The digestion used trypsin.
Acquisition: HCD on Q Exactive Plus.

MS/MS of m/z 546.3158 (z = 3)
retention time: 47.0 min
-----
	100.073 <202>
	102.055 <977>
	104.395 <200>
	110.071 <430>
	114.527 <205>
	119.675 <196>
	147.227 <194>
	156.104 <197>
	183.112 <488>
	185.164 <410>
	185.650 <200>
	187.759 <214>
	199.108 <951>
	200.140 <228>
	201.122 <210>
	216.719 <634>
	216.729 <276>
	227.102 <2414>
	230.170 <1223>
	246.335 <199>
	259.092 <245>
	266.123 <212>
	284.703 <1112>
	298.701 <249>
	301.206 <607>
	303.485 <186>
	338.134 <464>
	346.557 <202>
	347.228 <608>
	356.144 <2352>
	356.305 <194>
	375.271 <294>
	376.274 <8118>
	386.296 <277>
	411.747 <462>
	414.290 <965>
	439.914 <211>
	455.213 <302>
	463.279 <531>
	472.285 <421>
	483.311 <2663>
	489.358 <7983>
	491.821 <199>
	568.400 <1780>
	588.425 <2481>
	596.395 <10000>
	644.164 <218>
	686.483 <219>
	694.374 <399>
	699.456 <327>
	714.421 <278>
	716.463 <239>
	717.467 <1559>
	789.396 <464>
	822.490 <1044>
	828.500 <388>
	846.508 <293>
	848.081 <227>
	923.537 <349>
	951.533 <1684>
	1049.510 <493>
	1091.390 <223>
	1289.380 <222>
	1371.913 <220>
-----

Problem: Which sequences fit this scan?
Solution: [+229.1629]-AIS[+79.9663]LPEEVIK[+229.1629] (99%)

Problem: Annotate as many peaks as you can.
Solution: 102.055 imm(E) | 199.108 PE-CO internal | 227.102 PE internal | 230.170 tag ion | 259.092 EE internal | 301.206 b1 | 338.134 PEE-H2O internal | 356.144 PEE internal | 376.274 y1 | 386.296 a2 | 414.290 b2 | 455.213 PEEV internal | 463.279 y6-H2O(2+) | 472.285 y6(2+) | 483.311 b3-H3PO4 | 489.358 y2 | 588.425 y3 | 596.395 b4-H3PO4 | 694.374 b4 | 699.456 y4-H2O | 717.467 y4 | 822.490 b6-H3PO4 | 828.500 y5-H2O | 846.508 y5 | 951.533 b7-H3PO4 | 1049.510 b7

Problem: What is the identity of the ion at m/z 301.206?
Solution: The ion observed at m/z 301.206 is b1. It represents the first residue (A), charge 1+.